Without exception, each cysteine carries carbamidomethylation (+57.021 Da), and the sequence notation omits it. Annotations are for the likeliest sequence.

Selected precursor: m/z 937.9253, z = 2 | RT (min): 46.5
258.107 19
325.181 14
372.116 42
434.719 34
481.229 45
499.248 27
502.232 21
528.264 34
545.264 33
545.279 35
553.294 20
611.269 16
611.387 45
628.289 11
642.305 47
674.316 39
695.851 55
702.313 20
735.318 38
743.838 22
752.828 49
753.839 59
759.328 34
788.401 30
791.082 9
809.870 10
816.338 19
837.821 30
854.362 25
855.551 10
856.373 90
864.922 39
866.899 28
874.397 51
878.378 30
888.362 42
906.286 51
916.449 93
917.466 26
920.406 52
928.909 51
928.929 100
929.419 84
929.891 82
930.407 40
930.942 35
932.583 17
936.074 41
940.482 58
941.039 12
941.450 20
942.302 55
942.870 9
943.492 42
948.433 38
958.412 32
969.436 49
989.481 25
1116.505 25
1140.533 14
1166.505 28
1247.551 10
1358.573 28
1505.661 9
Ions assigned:
m/z 545.28: y4
m/z 674.32: y5 +E
m/z 916.45: y7 +EL
m/z 1116.51: y9 +EA
m/z 1247.55: y10 +M
m/z 752.83: y12++ +QE
m/z 258.11: b2 +EQ
m/z 499.25: b4 +IQ
m/z 628.29: b5 +E
m/z 759.33: b6 +M
m/z 888.36: b7 +E
m/z 1358.57: y11-H2O
m/z 743.84: y12-H2O++
m/z 481.23: b4-H2O
m/z 611.27: b5-NH3
m/z 856.37: b14-NH3++
m/z 928.93: precursor-H2O++
m/z 929.42: precursor-NH3++
m/z 502.23: internal IQEM
Proposed peptide: EQIQEMEAELENFHK
Confidence in the match: firm
Modified residues: none | Bonds covered: 9 of 14 | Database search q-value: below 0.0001

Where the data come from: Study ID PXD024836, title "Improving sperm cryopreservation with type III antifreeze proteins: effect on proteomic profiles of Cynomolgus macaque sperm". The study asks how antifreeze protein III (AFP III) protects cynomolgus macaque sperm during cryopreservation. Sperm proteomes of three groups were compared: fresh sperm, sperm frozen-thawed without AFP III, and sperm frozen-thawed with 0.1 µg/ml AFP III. Conditions of this sample: organism: Macaca fascicularis; material: sperm. Protease: trypsin. The instrument was timsTOF Pro.